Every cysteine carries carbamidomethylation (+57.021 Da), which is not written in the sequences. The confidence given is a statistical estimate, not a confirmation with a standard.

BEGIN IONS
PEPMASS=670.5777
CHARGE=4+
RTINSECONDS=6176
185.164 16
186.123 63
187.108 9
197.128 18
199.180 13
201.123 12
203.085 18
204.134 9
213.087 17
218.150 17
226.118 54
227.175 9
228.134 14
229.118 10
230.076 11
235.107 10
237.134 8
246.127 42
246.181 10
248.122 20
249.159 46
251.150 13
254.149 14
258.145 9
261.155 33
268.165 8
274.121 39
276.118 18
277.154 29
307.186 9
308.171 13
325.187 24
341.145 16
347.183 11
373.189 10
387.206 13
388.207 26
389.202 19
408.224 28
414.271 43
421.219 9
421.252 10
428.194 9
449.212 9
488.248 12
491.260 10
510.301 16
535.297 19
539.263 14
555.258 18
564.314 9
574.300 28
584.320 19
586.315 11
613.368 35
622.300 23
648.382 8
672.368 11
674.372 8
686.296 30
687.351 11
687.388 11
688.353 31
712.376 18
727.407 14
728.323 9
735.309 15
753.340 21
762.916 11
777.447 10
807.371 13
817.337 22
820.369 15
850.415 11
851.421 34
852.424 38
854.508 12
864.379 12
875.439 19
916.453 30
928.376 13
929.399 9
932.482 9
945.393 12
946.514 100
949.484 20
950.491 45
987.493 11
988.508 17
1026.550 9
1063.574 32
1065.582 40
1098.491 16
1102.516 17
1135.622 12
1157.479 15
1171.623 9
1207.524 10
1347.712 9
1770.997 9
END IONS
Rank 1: AMGKPVQYIAVHINPDQMM[Oxidation]MFGGK (toss-up); or AMGKPVQYIAVHINPDQMMM[Oxidation]FGGK (toss-up)
Interpreted peaks for the first candidate: 204.134 [y2]; 261.155 [y3]; 408.224 [y4]; 539.263 [y5]; 686.296 [y6]; 817.337 [y7]; 945.393 [y8]; 1157.479 [y10]; 203.085 [b2]; 584.320 [b6]; 712.376 [b7]; 875.439 [b8]; 186.123 [y2-18]; 187.108 [y2-17]; 622.300 [y6-64]; 753.340 [y7-64]; 928.376 [y8-17]; 1207.524 [y11-64]; 988.508 [b18-18^2]

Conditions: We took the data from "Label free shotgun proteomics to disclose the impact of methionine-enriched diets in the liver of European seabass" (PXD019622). The origin of the sample is Dicentrarchus labrax. Experimental condition: material: liver; time: 85 days of feeding. Proteins were cut into peptides with trypsin. Instrument | Q Exactive.